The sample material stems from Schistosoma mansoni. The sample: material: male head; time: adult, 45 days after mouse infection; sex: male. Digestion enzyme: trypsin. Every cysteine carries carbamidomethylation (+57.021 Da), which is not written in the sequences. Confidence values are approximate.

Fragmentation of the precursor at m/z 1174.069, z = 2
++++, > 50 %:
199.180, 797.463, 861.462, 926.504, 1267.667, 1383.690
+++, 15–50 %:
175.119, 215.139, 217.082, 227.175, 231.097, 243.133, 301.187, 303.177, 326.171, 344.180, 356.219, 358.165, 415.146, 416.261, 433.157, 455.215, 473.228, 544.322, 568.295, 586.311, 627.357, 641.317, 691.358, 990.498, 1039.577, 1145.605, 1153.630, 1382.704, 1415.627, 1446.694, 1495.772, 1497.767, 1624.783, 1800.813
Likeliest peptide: LIESTDELDNNLEGIM[Oxidation]QLQR
ID confidence: probable
Alternative assignments: none in contention
Molecular formula: C97H163N27O38S | Monoisotopic mass: 2346.1373 Da | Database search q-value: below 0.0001 | From protein: Spectrin beta chain (A0A3Q0KNV9) | Location: 982-1001 | Species: Schistosoma mansoni | Neutral mass: 2346.123 Da
Explained peaks: 175.119 (y1); 199.180 (a2); 227.175 (b2); 303.177 (y2); 356.219 (b3); 416.261 (y3); 433.157 (internal ESTD); 544.322 (y4); 627.357 (y5-CH4SO); 641.317 (b6-H2O); 691.358 (y5); 797.463 (y7-CH4SO); 861.462 (y7); 926.504 (y8-CH4SO); 990.498 (y8); 1153.630 (y10-CH4SO); 1267.667 (y11-CH4SO); 1382.704 (y12-CH4SO); 1446.694 (y12)